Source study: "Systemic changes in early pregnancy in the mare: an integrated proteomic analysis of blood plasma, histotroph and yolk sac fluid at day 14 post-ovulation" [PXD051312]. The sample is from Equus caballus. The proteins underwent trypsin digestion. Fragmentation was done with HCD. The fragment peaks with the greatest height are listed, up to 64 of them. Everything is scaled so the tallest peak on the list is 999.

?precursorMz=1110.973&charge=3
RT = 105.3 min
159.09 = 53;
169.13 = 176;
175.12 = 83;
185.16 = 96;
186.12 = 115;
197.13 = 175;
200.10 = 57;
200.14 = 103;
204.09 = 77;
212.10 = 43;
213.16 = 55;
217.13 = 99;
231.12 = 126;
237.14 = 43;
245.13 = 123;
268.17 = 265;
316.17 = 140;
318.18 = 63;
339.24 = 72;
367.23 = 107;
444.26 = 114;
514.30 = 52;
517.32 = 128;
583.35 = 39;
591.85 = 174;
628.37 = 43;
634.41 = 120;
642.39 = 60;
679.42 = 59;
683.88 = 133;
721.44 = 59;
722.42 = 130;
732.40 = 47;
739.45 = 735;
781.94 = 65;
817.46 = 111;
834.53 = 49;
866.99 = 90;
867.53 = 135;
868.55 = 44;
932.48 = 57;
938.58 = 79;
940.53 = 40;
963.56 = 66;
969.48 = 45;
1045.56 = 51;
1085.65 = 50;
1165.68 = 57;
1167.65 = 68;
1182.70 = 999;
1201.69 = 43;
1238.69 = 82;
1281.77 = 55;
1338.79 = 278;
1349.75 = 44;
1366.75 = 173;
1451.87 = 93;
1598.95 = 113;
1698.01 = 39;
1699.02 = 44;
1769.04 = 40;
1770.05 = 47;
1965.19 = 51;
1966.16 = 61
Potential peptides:
  VLGKHVSLEGFAQPVAVFLGVPFAKPPLGSLR: 0.99
Calculated mass: 3329.9016 Da | Matched intensity: 85% | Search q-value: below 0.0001 | Residues whose order the peaks leave open: V1-L2, G3-V6, L8-E9, G10-F11, A24-K25, P27-L31
Peak labels:
- 175.12: y1
- 642.39: y6
- 739.45: y7
- 938.58: y9
- 1085.65: y10
- 1182.70: y11
- 591.85: y11++
- 1281.77: y12
- 1338.79: y13
- 1451.87: y14
- 1598.95: y15
- 1698.01: y16
- 1769.04: y17
- 1965.19: y19
- 213.16: b2
- 634.41: b6
- 721.44: b7
- 963.56: b9
- 1167.65: b11
- 1238.69: b12
- 1366.75: b13
- 683.88: b13++
- 732.40: b14++
- 781.94: b15++
- 817.46: b16++
- 866.99: b17++
- 940.53: b18++
- 722.42: y7-NH3
- 1165.68: y11-NH3
- 517.32: b5-H2O
- 185.16: a2
- 169.13: int(PV-CO)
- 186.12: int(GK)
- 197.13: int(PV)
- 200.10: int(AQ)
- 200.14: int(AK)
- 217.13: int(PF-CO)
- 237.14: int(HV)
- 245.13: int(PF)
- 268.17: int(PVA)
- 316.17: int(PFA)
- 318.18: int(AVF)
- 367.23: int(PVAV)
- 444.26: int(PFAK)
- 514.30: int(PVAVF)
- 1699.02: y16 iso1
- 1770.05: y17 iso1